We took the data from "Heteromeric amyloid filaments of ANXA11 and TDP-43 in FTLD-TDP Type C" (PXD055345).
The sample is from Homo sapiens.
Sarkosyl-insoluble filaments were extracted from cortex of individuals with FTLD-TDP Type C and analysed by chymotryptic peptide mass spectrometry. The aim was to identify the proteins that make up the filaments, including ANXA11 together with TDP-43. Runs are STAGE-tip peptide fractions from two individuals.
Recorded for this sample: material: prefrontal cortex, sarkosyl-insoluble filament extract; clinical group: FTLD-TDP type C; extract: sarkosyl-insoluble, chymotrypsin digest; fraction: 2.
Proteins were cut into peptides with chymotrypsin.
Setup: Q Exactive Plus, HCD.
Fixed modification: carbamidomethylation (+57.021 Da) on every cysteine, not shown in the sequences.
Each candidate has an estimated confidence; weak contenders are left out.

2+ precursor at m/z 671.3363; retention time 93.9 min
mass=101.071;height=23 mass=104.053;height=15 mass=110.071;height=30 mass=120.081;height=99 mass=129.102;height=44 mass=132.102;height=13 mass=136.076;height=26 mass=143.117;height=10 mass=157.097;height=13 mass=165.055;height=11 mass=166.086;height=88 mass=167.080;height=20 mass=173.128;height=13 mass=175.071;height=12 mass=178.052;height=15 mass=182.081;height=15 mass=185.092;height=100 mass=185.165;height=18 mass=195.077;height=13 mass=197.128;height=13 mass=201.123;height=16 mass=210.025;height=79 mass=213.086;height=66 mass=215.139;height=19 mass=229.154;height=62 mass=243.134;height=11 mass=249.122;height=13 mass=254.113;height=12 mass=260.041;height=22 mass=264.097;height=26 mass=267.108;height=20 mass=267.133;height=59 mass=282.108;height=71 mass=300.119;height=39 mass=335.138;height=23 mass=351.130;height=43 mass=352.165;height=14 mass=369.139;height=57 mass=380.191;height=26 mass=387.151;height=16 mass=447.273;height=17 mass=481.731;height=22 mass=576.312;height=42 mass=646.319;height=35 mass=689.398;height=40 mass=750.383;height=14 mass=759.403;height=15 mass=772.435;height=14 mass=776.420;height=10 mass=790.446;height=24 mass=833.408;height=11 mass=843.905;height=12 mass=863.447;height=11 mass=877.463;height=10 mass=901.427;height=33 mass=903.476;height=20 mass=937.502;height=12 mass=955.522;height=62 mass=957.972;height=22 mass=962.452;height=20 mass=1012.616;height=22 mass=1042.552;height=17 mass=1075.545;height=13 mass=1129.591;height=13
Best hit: DPSSPVLHELTF [secure]
Modified residues: none | Chemical formula: C61H92N14O20 | Calculated mass: 1340.6612 Da | Precursor error: -2.4 ppm | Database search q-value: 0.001 | Source protein: Syntaxin-binding protein 1 (STXBP1, P61764) | Taxon: Homo sapiens | Neutral mass: 1340.658 Da | Order taken from the database: D1-P2, P5-V6
Fragment assignments: 110.071 [imm(H)]; 120.081 [imm(F)]; 166.086 [y1]; 175.071 [int(SS)]; 185.092 [a2]; 195.077 [b2-H2O]; 197.128 [int(PV)]; 213.086 [b2]; 215.139 [int(LT)]; 243.134 [int(EL)]; 249.122 [y2-H2O]; 267.108 [int(HE)]; 267.133 [y2]; 282.108 [b3-H2O]; 300.119 [b3]; 369.139 [b4-H2O]; 380.191 [int(LHE)]; 387.151 [b4]; 447.273 [int(PVLH)]; 481.731 [b9²⁺]; 576.312 [int(PVLHE)]; 646.319 [y5]; 689.398 [int(PVLHEL)]; 759.403 [y6]; 833.408 [b8]; 955.522 [y8]; 962.452 [b9]; 1042.552 [y9]; 1075.545 [b10]; 1129.591 [y10]